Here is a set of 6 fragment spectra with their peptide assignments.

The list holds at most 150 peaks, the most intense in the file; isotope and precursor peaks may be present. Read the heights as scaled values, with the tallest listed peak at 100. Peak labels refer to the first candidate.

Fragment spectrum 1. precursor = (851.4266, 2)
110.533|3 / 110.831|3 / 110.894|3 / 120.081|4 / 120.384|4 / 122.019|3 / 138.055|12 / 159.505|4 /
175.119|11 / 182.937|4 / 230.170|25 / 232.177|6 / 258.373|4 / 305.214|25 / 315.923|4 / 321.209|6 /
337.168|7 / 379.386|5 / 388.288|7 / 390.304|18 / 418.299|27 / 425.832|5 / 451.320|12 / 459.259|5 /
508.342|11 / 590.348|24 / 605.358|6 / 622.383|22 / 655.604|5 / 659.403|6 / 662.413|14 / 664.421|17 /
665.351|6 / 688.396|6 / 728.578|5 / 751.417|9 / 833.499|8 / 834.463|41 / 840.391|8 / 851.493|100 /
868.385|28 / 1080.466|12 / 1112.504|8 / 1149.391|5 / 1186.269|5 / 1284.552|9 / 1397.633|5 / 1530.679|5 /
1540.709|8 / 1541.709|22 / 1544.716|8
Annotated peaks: 451.320 is y1 | 508.342 is y2 | 622.383 is y3 | 834.463 is y5 | 1112.504 is y7 | 1284.552 is y9 | 418.299 is b1 | 590.348 is b3 | 868.385 is b5 | 1080.466 is b7 | 605.358 is y3-17 | 390.304 is a1 | 840.391 is a5 | 305.214 is cleaved tag
First choice: [+304.2071]-LGDC[+45.9877]EPDNGK[+304.2071] 0.90
Species: Mus musculus

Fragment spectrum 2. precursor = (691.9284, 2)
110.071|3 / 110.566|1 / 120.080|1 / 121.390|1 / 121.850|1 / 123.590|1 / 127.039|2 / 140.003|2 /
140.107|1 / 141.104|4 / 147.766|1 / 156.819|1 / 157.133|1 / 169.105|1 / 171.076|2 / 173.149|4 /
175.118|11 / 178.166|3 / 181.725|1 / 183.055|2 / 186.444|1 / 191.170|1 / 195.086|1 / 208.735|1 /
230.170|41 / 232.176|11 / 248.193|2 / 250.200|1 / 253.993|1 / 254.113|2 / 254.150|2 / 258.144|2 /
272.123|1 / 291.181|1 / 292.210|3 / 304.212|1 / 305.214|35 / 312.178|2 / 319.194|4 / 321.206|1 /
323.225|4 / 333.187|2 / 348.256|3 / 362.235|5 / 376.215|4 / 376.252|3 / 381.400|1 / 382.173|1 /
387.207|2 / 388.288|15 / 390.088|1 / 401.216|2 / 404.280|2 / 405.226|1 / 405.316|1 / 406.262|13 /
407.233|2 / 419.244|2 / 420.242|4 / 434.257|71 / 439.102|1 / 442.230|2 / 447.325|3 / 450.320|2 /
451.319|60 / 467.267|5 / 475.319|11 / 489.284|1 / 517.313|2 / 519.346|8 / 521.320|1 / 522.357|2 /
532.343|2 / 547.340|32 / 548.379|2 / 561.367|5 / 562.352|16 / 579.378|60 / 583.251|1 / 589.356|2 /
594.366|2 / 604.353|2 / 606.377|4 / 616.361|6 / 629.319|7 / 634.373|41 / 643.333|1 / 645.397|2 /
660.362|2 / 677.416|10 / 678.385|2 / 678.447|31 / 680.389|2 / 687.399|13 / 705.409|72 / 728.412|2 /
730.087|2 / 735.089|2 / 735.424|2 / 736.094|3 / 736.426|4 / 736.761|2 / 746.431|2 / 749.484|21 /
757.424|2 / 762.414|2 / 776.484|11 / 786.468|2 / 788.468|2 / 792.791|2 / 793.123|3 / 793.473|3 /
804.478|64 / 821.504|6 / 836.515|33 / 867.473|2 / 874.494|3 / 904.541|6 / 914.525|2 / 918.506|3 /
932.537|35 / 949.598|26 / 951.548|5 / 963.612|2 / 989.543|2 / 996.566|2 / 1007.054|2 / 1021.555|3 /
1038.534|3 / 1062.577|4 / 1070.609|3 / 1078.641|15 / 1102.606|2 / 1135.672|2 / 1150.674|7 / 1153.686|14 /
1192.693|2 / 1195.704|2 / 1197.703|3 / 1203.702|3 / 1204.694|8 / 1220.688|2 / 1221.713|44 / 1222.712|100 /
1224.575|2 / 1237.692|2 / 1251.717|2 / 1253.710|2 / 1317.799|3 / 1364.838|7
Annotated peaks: 451.319 is y1 | 579.378 is y2 | 678.447 is y3 | 749.484 is y4 | 836.515 is y5 | 949.598 is y6 | 434.257 is b1 | 547.340 is b2 | 634.373 is b3 | 705.409 is b4 | 804.478 is b5 | 932.537 is b6 | 561.367 is y2-18 | 562.352 is y2-17 | 616.361 is b3-18 | 687.399 is b4-18 | 786.468 is b5-18 | 914.525 is b6-18 | 406.262 is a1 | 519.346 is a2 | 606.377 is a3 | 677.416 is a4 | 776.484 is a5 | 904.541 is a6 | 258.144 is internal-SAV | 305.214 is cleaved tag
First choice: [TMTpro]-ELSAVQK[TMTpro] 0.99
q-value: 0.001 | Species: Mus musculus

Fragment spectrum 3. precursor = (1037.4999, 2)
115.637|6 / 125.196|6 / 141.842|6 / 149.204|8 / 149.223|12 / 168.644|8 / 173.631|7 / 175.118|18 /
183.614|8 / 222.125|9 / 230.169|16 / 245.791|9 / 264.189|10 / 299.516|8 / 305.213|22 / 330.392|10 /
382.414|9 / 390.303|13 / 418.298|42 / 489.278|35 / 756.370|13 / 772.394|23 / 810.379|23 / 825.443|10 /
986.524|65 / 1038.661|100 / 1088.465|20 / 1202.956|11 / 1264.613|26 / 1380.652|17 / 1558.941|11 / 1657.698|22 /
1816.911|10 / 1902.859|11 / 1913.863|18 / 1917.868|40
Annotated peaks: 175.118 is y1 | 489.278 is y5 | 772.394 is y8 | 986.524 is y10 | 1264.613 is y12 | 418.298 is b1 | 810.379 is b4 | 1088.465 is b6 | 390.303 is a1 | 305.213 is cleaved tag
First choice: [+304.2071]-LC[+45.9877]QDYDTIGPEGGSLR 0.90
Species: Mus musculus

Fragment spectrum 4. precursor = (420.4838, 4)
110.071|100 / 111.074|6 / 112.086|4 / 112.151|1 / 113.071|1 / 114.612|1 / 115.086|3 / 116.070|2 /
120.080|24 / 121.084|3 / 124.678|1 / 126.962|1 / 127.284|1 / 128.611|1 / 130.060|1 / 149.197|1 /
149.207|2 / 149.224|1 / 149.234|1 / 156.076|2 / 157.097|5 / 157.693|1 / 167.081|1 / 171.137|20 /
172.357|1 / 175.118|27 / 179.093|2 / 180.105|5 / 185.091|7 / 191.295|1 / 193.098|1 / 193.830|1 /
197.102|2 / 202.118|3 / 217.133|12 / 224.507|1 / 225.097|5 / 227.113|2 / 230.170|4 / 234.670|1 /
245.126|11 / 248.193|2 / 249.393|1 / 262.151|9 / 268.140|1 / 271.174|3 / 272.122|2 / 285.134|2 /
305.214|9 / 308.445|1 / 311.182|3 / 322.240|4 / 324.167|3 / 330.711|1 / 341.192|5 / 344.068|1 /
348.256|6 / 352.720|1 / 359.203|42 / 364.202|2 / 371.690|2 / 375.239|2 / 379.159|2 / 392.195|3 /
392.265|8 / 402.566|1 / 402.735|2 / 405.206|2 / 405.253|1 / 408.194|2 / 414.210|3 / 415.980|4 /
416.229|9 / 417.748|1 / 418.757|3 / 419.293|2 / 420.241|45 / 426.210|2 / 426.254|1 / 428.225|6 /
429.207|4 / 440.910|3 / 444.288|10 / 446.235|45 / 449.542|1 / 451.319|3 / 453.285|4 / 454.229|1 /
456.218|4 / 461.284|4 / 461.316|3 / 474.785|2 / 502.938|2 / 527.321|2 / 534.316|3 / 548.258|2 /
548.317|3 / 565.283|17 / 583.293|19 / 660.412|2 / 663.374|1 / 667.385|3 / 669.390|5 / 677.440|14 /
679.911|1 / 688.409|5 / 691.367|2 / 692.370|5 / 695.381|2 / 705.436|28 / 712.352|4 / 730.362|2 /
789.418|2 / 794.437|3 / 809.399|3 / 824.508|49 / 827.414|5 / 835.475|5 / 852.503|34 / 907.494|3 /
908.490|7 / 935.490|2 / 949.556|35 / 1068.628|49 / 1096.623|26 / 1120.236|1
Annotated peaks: 175.118 is y1 | 262.151 is y2 | 359.203 is y3 | 180.105 is y3(2+) | 446.235 is y4 | 583.293 is y5 | 730.362 is y6 | 827.414 is y7 | 414.210 is y7(2+) | 461.316 is b1 | 705.436 is b3 | 852.503 is b4 | 949.556 is b5 | 1096.623 is b6 | 440.910 is b8(3+) | 245.126 is y2-17 | 341.192 is y3-18 | 428.225 is y4-18 | 429.207 is y4-17 | 565.283 is y5-18 | 712.352 is y6-18 | 809.399 is y7-18 | 405.206 is y7-18(2+) | 271.174 is b2-17(2+) | 688.409 is b3-17 | 835.475 is b4-17 | 417.748 is b4-18(2+) | 677.440 is a3 | 824.508 is a4 | 1068.628 is a6 | 415.980 is precursor-18(4+) | 416.229 is precursor-17(4+) | 157.097 is internal-SP-28 | 167.081 is internal-SP-18 | 185.091 is internal-SP | 197.102 is internal-HS-28 | 225.097 is internal-HS | 272.122 is internal-SPS | 285.134 is internal-FH | 392.195 is internal-PFF | 110.071 is immonium H | 112.086 is immonium R-17 | 120.080 is immonium F | 305.214 is cleaved tag | 111.074 is immonium H M+1 | 121.084 is immonium F M+1
First choice: [TMTpro]-RPFFPFHSPSR 0.99
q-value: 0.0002 | Species: Mus musculus

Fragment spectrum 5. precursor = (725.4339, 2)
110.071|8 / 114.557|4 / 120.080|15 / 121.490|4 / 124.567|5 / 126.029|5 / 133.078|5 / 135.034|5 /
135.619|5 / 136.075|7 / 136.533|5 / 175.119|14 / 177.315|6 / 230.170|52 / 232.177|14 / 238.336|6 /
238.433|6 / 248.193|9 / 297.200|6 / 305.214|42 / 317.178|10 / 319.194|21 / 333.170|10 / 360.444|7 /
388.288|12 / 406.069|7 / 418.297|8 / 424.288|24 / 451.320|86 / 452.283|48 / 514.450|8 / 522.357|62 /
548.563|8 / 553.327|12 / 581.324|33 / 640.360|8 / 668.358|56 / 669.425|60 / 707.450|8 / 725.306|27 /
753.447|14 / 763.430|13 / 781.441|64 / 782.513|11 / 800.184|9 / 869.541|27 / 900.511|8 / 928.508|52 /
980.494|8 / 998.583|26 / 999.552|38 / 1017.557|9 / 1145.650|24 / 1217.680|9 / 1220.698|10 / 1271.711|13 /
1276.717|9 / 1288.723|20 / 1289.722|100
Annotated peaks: 451.320 is y1 | 522.357 is y2 | 669.425 is y3 | 782.513 is y4 | 869.541 is y5 | 998.583 is y6 | 452.283 is b1 | 581.324 is b2 | 668.358 is b3 | 781.441 is b4 | 928.508 is b5 | 999.552 is b6 | 763.430 is b4-18 | 424.288 is a1 | 553.327 is a2 | 640.360 is a3 | 753.447 is a4 | 900.511 is a5 | 120.080 is immonium F | 305.214 is cleaved tag
First choice: [TMTpro]-FESLFAK[TMTpro] 0.99
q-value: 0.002 | Species: Mus musculus

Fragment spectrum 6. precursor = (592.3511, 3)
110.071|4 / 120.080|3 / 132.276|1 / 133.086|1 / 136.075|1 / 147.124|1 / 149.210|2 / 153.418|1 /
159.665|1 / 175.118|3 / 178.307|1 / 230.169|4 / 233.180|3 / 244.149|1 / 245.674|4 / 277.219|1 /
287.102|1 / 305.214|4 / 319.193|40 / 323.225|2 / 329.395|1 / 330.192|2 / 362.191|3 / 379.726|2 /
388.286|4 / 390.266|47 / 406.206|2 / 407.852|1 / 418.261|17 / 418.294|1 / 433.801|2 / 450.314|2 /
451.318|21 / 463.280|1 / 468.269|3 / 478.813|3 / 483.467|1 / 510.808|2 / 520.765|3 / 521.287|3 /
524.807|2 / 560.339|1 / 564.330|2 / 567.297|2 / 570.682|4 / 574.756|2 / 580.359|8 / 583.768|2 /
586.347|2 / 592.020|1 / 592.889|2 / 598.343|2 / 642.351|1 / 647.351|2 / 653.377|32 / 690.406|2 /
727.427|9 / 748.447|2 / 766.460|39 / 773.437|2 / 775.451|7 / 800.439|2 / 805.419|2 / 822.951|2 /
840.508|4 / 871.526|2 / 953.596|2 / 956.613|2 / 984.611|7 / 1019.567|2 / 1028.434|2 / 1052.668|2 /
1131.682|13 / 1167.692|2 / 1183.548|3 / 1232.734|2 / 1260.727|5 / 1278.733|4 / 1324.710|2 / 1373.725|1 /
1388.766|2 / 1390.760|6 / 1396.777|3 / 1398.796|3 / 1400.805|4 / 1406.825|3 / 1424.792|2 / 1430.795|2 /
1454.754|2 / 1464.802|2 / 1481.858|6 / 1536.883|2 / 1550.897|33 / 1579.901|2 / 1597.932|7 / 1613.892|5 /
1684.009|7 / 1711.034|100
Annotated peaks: 451.318 is y1 | 580.359 is y2 | 727.427 is y3 | 840.508 is y4 | 953.596 is y5 | 1052.668 is y6 | 1167.692 is y7 | 362.191 is b3(2+) | 468.269 is b5(2+) | 524.807 is b6(2+) | 598.343 is b7(2+) | 1324.710 is b8 | 805.419 is b4-17 | 871.526 is b5-64 | 984.611 is b6-64 | 1131.682 is b7-64 | 1260.727 is b8-64 | 586.347 is precursor-18(3+) | 120.080 is immonium F | 305.214 is cleaved tag
First choice: [TMTpro]-M[Oxidation]RDVILFEK[TMTpro] 0.90
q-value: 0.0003 | Species: Mus musculus

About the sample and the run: Taxonomy: Mus musculus. Enzyme: trypsin. Source instrument: Orbitrap Fusion Lumos.